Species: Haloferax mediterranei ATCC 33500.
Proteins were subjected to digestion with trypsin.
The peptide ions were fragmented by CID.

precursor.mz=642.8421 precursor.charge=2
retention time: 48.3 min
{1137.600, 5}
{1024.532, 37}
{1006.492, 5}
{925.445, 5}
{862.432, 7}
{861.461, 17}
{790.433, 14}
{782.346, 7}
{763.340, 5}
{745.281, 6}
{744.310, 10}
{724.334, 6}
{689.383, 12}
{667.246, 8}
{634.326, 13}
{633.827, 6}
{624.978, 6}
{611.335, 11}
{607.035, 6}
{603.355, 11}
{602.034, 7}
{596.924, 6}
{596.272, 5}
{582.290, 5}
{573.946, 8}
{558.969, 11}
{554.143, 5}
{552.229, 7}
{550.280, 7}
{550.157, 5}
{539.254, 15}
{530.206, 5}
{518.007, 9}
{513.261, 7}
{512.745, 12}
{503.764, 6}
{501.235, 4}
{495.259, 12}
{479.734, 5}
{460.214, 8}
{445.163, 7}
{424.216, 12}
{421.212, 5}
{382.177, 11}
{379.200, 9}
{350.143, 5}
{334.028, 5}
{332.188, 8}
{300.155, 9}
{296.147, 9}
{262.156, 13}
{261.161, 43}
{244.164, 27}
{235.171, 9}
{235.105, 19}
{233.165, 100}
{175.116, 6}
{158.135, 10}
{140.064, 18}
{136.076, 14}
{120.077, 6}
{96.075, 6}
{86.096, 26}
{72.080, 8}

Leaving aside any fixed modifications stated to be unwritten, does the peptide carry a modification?
No.

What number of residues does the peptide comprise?
Residues: 12.

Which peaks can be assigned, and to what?
  233.165 a2
  261.161 b2
  1024.532 y10
  244.164 y2
  86.096 imm. L/I
  235.105 int(YA)
  861.461 y9
  790.433 y8
  136.076 imm. Y
  634.326 precursor-NH3(2+)
  424.216 b3
  495.259 b4
  689.383 y7
  72.080 imm. V
  503.764 y10-H2O(2+)
  1137.600 y11

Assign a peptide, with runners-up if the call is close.
1. FIYATSSATVPK, 99%

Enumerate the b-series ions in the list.
b2, b3 and b4.

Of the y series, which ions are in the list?
y2, y7, y8, y9, y10 and y11.

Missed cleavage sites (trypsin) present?
None were missed.